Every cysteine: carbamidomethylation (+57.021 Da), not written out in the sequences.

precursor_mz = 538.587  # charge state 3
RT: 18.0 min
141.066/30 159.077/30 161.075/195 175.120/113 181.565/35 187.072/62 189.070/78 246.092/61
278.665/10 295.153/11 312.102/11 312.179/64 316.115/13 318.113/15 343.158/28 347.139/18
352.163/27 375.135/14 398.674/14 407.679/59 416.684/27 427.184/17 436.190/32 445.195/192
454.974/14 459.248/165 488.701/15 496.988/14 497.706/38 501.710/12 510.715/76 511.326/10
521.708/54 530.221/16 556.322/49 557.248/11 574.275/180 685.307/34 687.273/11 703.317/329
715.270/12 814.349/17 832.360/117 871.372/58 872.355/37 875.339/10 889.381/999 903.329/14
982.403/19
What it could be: none found
Measured neutral mass: 1612.739 Da

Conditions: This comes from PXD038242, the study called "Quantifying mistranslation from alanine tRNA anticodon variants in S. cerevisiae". The specimen is from Saccharomyces cerevisiae. The study measures how much alanine is wrongly incorporated into yeast proteins when cells express one of 57 alanine tRNAs with altered anticodons. Each strain carries a single-copy plasmid with one tRNA variant under doxycycline induction, and the proteome is analysed by LC-MS/MS to detect substitutions of the codon-specified amino acid by alanine. Conditions of this sample: material: cells; medium: medium lacking leucine and uracil. Peptides were produced with trypsin as the protease. Measured on Orbitrap Eclipse (HCD).